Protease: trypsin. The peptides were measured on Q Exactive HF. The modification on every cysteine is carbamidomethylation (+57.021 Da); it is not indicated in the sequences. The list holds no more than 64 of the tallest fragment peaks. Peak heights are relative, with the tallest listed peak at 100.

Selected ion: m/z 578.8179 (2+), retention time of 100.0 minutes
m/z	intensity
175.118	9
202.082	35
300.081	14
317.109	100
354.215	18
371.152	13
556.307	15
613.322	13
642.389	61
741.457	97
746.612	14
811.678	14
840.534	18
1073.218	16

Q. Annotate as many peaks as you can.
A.
ion	m/z
y1 +R	175.118
y6	642.389
y7 +V	741.457
y8 +V	840.534
b2 +SN	202.082
b3 +D	317.109
y3-17	354.215
b3-17	300.081

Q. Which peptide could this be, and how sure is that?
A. {"SNDVVALSPVR": 0.99}

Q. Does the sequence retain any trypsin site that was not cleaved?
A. Zero.